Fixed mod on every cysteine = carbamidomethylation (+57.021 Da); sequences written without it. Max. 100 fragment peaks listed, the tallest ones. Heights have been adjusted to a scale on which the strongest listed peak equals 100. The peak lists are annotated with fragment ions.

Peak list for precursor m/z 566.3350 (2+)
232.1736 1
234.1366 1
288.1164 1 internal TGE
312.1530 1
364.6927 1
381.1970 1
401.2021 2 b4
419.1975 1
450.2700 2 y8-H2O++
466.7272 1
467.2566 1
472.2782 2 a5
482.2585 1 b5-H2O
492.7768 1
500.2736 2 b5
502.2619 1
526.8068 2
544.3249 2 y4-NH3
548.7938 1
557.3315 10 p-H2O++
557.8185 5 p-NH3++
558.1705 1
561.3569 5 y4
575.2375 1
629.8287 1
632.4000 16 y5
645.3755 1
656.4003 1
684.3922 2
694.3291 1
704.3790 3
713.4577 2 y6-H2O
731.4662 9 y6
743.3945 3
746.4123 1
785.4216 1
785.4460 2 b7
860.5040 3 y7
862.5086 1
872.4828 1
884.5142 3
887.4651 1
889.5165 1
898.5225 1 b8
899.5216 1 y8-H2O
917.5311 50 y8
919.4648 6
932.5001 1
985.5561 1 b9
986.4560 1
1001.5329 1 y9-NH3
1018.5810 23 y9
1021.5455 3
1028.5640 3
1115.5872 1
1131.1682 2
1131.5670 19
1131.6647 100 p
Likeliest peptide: LTGEVAK(+86.04)LSK
ID confidence: 0.90
Molecular formula: C50H90N12O17
Calculated monoisotopic mass: 1130.6547 Da
Precursor error: +0.7 ppm
Intensity explained: 76%
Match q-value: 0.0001
From protein: Protein diaphanous homolog 1 (Diaph1, O08808)
Position in protein: 535-544
Precursor neutral mass: 1130.655 Da

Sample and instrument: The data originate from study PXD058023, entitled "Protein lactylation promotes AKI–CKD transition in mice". The material is from Mus musculus. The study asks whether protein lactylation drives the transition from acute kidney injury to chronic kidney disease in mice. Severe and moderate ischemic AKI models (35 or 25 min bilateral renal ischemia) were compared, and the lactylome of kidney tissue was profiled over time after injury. Experimental condition: material: kidney. Digest: trypsin. Spectrometer: timsTOF Pro. Fragment peaks have been charge-reduced to 1+ wherever their charge could be determined.